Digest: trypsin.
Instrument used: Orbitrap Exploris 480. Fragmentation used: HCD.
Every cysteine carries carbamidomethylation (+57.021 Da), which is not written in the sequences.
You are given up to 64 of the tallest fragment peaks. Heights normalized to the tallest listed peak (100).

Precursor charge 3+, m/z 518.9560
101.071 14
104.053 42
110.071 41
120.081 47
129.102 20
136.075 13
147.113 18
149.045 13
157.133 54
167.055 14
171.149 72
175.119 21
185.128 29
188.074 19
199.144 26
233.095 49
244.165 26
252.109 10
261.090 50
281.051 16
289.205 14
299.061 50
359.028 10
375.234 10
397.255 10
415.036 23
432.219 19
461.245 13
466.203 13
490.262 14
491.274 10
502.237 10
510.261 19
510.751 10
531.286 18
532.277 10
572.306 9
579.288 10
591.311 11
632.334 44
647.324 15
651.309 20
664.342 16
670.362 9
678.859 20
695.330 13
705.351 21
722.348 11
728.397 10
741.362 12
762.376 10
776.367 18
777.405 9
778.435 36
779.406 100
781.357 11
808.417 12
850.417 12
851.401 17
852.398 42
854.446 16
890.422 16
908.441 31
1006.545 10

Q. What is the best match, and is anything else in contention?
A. VVVNHDIPFHHIK
How sure: secure
Close rivals: nothing close

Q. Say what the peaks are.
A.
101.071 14 none
104.053 42 none
110.071 41 Imm-H
120.081 47 Imm-F
129.102 20 y1-H2O
136.075 13 none
147.113 18 y1
149.045 13 none
157.133 54 none
167.055 14 none
171.149 72 a2
175.119 21 none
185.128 29 none
188.074 19 none
199.144 26 b2
233.095 49 none
244.165 26 none
252.109 10 none
261.090 50 none
281.051 16 none
289.205 14 none
299.061 50 none
359.028 10 none
375.234 10 none
397.255 10 y3
415.036 23 none
432.219 19 none
461.245 13 none
466.203 13 internal VNHD
490.262 14 none
491.274 10 none
502.237 10 none
510.261 19 none
510.751 10 none
531.286 18 none
532.277 10 none
572.306 9 y9++
579.288 10 none
591.311 11 none
632.334 44 internal PFHHI
647.324 15 none
651.309 20 none
664.342 16 b6
670.362 9 none
678.859 20 y11++
695.330 13 none
705.351 21 none
722.348 11 none
728.397 10 y12++
741.362 12 none
762.376 10 none
776.367 18 none
777.405 9 none
778.435 36 y6
779.406 100 none
781.357 11 none
808.417 12 none
850.417 12 none
851.401 17 none
852.398 42 none
854.446 16 none
890.422 16 none
908.441 31 none
1006.545 10 y8
Probable co-eluting peptide: EHVGDLAQNTDLSR (3+), giving y1 175.119, y3 375.234, y4 490.262, y5 591.311, b6 651.309, y6 705.351, b7 722.348